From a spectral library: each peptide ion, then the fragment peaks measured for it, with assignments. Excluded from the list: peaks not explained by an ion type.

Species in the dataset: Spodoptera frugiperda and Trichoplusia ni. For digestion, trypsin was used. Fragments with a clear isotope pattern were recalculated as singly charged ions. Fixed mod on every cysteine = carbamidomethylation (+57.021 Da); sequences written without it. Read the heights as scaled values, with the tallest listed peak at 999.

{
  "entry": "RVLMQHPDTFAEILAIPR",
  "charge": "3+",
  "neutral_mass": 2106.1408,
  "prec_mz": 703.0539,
  "ions": [[120.081, 38, "b2-NH3²⁺"], [175.119, 47, "y1"], [213.088, 92, "internal PD"], [255.146, 73, "y2-NH3"], [296.125, 34, "internal PDT-H2O"], [314.135, 75, "internal PDT"], [385.255, 49, "y3"], [456.294, 203, "y4"], [461.204, 15, "internal PDTF"], [500.303, 69, "b4"], [569.378, 296, "y5"], [600.368, 72, "a5"], [628.361, 509, "b5"], [661.285, 44, "internal PDTFAE"], [682.464, 253, "y6"], [737.426, 331, "a6"], [748.392, 28, "b6-NH3"], [765.421, 999, "b6"], [811.506, 344, "y7"], [882.543, 471, "y8"], [977.497, 325, "b8"], [1029.612, 294, "y9"], [1050.549, 26, "a9"], [1060.538, 276, "b9-H2O"], [1078.545, 135, "b9"], [1130.658, 371, "y10"], [1197.626, 103, "a10"], [1207.605, 106, "b10-H2O"], [1225.613, 135, "b10"], [1245.686, 255, "y11"], [1278.646, 24, "b11-H2O"], [1296.652, 154, "b11"], [1324.725, 41, "y12-H2O"], [1342.742, 590, "y12"], [1425.696, 477, "b12"], [1538.783, 162, "b13"], [1651.864, 44, "b14"], [2107.150, 902, "precursor"]]
}
Reliability: very strong

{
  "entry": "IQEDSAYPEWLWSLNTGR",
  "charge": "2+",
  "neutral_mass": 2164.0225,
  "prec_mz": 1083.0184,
  "ions": [[225.123, 18, "b2-NH3"], [227.102, 13, "internal PE"], [242.149, 54, "b2"], [258.108, 23, "internal QE"], [274.105, 21, "internal DSA"], [322.140, 13, "internal SAY"], [333.193, 13, "y3"], [413.184, 19, "internal PEW"], [447.230, 40, "y4"], [486.225, 16, "b4"], [526.272, 15, "internal PEWL"], [647.346, 111, "y6"], [833.427, 150, "y7"], [946.517, 82, "y8"], [1132.595, 51, "y9"], [1261.615, 15, "y10"], [1341.655, 19, "y11-NH3"], [1358.687, 999, "y11"], [1521.754, 81, "y12"], [1592.781, 18, "y13"], [1679.836, 16, "y14"], [1794.859, 16, "y15"], [1923.904, 19, "y16"]]
}
Reliability: very strong

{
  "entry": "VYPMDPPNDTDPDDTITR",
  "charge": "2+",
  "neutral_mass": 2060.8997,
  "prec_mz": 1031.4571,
  "ions": [[136.076, 18, "imm(Y)"], [175.119, 13, "y1"], [201.106, 23, "internal PM-CO"], [229.100, 16, "internal PM"], [235.144, 28, "a2"], [263.139, 25, "b2"], [344.127, 193, "internal PMD"], [360.192, 11, "b3"], [424.182, 23, "internal DPPN"], [441.180, 11, "internal PMDP"], [490.299, 65, "y4"], [507.190, 14, "internal YPMD"], [543.206, 18, "internal PNDTD"], [605.327, 52, "y5"], [640.258, 67, "internal PPNDTD"], [817.406, 336, "y7"], [932.437, 32, "y8"], [1033.482, 78, "y9"], [1148.510, 39, "y10"], [1262.552, 44, "y11"], [1341.592, 14, "y12-H2O"], [1359.604, 196, "y12"], [1438.647, 60, "y13-H2O"], [1456.656, 999, "y13"], [1571.689, 44, "y14"], [1782.752, 20, "y16-NH3"], [1799.775, 89, "y16"]]
}
Reliability: very strong